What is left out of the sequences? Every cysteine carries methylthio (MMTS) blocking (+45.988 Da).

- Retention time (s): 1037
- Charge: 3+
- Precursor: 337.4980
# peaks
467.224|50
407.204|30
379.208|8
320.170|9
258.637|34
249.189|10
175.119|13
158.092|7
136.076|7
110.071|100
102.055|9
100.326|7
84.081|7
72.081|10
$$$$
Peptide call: RYSHEYR, 95%
PTMs: none
Calculated monoisotopic mass: 1009.4730 Da
Precursor mass error: -0.8 ppm
Share of listed intensity explained: 77%
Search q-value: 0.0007
Order not shown by the fragments: R1-Y2, E5-Y6
Fragment matches:
* 102.06 = imm E
* 110.07 = imm H
* 136.08 = imm Y
* 158.09 = y1-NH3
* 175.12 = y1
* 320.17 = b2
* 379.21 = a3
* 407.20 = b3
* 467.22 = y3

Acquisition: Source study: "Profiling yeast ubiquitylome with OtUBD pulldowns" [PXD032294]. Taxonomy: Saccharomyces cerevisiae. Recorded for this sample: material: whole cell lysate, affinity pulldown eluate; medium: YPD; time: mid-exponential phase. The peptides result from digestion with trypsin. Instrument for these spectra: Q Exactive.